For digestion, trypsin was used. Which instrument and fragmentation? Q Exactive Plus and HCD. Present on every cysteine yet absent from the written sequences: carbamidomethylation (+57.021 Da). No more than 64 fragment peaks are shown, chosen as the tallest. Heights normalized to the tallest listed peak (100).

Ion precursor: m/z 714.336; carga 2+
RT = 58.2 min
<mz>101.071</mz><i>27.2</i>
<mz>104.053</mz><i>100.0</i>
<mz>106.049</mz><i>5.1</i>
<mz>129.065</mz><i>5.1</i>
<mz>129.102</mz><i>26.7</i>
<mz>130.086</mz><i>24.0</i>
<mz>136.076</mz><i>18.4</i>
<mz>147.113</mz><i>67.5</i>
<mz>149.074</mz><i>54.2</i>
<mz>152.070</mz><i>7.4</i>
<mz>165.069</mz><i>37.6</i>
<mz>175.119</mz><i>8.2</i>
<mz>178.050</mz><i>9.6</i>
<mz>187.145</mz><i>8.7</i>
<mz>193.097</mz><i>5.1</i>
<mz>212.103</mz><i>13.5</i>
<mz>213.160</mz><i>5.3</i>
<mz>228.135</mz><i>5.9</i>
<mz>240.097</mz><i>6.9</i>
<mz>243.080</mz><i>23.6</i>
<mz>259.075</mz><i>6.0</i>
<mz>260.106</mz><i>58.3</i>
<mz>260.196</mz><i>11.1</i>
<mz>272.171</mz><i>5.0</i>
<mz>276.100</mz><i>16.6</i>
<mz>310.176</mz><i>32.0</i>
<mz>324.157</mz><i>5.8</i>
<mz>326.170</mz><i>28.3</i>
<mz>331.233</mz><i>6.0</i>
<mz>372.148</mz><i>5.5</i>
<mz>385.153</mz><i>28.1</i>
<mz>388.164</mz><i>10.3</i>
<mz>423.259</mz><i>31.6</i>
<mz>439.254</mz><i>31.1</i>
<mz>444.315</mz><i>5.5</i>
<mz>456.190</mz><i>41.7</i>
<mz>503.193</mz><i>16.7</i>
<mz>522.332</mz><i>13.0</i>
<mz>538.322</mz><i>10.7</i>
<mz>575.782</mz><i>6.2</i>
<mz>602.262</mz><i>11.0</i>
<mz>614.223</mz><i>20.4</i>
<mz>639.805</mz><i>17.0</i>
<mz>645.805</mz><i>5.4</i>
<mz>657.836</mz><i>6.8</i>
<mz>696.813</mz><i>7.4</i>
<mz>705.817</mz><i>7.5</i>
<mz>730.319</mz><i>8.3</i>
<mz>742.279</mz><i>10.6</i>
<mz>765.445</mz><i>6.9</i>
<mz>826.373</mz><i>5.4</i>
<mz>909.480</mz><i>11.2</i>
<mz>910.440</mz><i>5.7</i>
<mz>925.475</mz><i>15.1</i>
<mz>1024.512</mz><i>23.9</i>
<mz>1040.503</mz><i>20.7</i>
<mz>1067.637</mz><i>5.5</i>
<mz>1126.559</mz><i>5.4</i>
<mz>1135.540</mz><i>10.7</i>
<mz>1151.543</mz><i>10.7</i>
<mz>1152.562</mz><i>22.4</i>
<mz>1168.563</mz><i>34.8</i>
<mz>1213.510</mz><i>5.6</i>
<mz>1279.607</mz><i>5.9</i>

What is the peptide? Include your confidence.
M[+15.9949]QQDCNLVLYK
Match probability: 0.99
Runners-up: none

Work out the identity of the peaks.
y1	147.113
y2	310.176
y3	423.259
y4	522.332
y7	909.480
y8	1024.512
y9	1152.562
b2	276.100
y1-18	129.102
y1-17	130.086
y9-17	1135.540
b2-64	212.103
b2-17	259.075
precursor-17^2	705.817
internal QQD	372.148
internal CNL	388.164
internal DCNL	503.193
immonium Q	101.071
immonium M	104.053
immonium Y	136.076

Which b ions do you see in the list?
b2.

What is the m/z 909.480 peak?
The annotation at m/z 909.480 is y7, which stands for the last 7 residues (CNLVLYK), charge 1+.